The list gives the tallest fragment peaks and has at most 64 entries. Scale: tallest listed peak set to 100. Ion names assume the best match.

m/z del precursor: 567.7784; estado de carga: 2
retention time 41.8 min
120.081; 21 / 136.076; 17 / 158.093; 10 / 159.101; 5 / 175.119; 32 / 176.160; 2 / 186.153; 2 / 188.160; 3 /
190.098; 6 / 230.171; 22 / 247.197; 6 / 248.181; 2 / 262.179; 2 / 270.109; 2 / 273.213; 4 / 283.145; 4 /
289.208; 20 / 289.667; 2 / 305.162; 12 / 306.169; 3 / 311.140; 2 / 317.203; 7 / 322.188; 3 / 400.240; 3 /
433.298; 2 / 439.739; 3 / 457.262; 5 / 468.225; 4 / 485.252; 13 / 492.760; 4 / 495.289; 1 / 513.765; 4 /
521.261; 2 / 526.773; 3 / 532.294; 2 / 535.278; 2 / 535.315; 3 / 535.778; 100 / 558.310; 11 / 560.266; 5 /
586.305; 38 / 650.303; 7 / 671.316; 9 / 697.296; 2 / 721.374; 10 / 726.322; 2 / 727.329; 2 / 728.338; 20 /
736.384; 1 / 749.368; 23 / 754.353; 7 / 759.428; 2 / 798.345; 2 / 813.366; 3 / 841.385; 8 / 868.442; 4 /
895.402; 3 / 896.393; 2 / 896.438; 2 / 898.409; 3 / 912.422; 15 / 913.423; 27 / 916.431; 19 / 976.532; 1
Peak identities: [(120.081, "immonium F"), (136.076, "immonium Y"), (158.093, "y1-NH3"), (175.119, "y1"), (230.171, "tag ion"), (289.208, "a1"), (305.162, "y2-NH3"), (317.203, "b1"), (322.188, "y2"), (400.240, "b2-CH4SO"), (457.262, "b3-CH4SO"), (468.225, "y3-NH3"), (485.252, "y3"), (521.261, "b3"), (535.778, "precursor-CH4SO(2+)"), (586.305, "b4-CH4SO"), (650.303, "b4"), (671.316, "y5"), (749.368, "b5-CH4SO"), (754.353, "y6-CH4SO"), (813.366, "b5"), (896.438, "b6-CH4SO")]
Interpretation: [TMT6plex]-SM[Oxidation]GEYFR (confidence 99%)
Calculated mass: 1133.5378 Da; Intensity explained: 63%; Cleavages seen: 6 of 6; Protein match: ATP synthase F(1) complex subunit alpha, mitochondrial (Atp5f1a, Q03265); Residues the ladder does not order: none

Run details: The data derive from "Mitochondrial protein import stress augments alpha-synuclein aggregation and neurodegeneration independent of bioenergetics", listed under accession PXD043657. Biological source: Mus musculus. Experimental condition: material: spinal cord, Triton X-100 insoluble fraction; extract: 0.5% Triton X-100 insoluble fraction. Digest: trypsin. Data were collected on Orbitrap Fusion Lumos.